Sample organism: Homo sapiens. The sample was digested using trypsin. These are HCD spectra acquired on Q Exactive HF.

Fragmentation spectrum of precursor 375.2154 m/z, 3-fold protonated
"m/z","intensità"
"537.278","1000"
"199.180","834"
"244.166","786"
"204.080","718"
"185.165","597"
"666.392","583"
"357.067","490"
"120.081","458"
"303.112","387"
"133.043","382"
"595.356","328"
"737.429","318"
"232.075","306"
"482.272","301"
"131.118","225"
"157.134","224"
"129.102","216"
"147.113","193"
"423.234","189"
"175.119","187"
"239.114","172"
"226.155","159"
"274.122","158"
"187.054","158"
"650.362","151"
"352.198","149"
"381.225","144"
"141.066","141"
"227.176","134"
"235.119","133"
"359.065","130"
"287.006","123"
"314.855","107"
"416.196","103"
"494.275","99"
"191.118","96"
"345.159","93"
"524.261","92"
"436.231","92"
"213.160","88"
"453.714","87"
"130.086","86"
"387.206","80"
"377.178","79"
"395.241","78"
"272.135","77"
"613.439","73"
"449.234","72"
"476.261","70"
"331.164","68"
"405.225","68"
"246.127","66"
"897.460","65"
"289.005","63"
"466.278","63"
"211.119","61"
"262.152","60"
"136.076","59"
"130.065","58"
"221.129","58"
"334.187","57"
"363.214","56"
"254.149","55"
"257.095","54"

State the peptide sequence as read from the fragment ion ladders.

The precursor ion (m/z 375.2154, charge 3+) has a neutral mass of 1122.624 Da.

y series, C-terminal residue first, counted from water plus a proton (19.018):
y1 147.113: +128.095 = K
y2 244.166: +97.053 = P
y3 381.225: +137.059 = H
y4 482.272: +101.047 = T
y5 595.356: +113.084 = L/I
y6 666.392: +71.036 = A
y7 737.429: +71.037 = A
y8 897.460: +160.031 = C(+57.02)
From the last y ion up to MH+: 226.17 = a gap consistent with L/I + L/I

b ladder as read from the N-terminus, with a proton (1.007) as the base:
b2 227.176: +226.169 = a gap consistent with L/I + L/I
b3 387.206: +160.030 = C(+57.02)

Putting the steps together: {226.169}C[Carbamidomethyl]AALTHPK. This is not a full sequence. Mass does not tell L from I, so L stands for either.

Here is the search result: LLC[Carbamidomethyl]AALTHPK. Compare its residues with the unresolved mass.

The gap of 226.169 is LL, calculated 226.168.
Peptide mass: 1122.622 Da (calculated).

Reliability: 0.99
Labelled peaks: y1-H2O+ = 129.102 | y1-NH3+ = 130.086 | Imm-C(cam) = 133.043 | y1+ = 147.113 | y3++ = 191.118 | a2+ = 199.180 | y2-H2O+ = 226.155 | b2+ = 227.176 | y2+ = 244.166 | internal-C[Carbamidomethyl]AA = 303.112 | internal-LTH-H2O = 334.187 | internal-LC[Carbamidomethyl]A = 345.159 | internal-LTH = 352.198 | y3-H2O+ = 363.214 | y3+ = 381.225 | b3+ = 387.206 | internal-LC[Carbamidomethyl]AA = 416.196 | internal-ALTH = 423.234 | y8++ = 449.234 | y4+ = 482.272 | y5+ = 595.356 | y6+ = 666.392 | y7+ = 737.429 | y8+ = 897.460